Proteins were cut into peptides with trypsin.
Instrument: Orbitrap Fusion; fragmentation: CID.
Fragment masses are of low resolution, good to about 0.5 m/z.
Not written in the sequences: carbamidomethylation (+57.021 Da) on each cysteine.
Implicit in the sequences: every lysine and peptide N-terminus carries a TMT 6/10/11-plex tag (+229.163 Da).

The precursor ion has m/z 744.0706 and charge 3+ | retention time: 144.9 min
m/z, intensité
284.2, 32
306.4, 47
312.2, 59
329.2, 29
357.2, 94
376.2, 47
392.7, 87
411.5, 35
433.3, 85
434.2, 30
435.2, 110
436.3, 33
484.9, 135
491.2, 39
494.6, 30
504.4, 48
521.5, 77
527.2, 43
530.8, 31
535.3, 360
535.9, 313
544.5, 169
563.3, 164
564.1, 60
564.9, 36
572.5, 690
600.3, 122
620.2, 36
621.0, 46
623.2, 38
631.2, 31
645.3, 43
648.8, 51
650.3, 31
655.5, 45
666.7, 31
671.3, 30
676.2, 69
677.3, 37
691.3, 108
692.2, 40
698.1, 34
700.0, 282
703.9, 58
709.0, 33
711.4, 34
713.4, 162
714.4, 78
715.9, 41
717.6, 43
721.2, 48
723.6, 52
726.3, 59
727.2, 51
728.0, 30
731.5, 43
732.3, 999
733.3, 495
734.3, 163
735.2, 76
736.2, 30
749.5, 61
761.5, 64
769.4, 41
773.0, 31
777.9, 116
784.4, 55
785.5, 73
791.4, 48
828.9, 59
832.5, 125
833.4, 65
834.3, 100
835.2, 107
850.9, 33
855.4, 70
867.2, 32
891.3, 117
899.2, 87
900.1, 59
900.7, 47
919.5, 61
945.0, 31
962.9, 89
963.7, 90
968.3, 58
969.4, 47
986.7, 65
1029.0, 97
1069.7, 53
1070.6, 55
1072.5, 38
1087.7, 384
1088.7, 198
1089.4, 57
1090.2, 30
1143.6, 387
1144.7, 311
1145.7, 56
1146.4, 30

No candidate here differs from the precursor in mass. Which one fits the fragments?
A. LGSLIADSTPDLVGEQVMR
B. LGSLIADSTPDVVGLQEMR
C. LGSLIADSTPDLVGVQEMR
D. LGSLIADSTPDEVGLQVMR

B = LGSLIADSTPDVVGLQEMR. Counting the matched b and y ions gives 12 for A, 17 for B, 14 for C and 12 for D.

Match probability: 0.99
Peak annotations: {"b5++": 357.2, "b6++": 392.7, "y3": 435.2, "y3 13C": 436.3, "b9-H2O++": 535.3, "b9++": 544.5, "y4": 563.3, "y4 13C": 564.1, "y10++": 572.5, "b4": 600.3, "b12++": 700.0, "b5": 713.4, "b5 13C": 714.4, "b14++": 777.9, "y7": 832.5, "y7 13C": 833.4, "b15++": 834.3, "b17++": 962.9, "b8": 986.7, "b18++": 1029.0, "b9": 1087.7, "b9 13C": 1088.7, "y10": 1143.6, "y10 13C": 1144.7}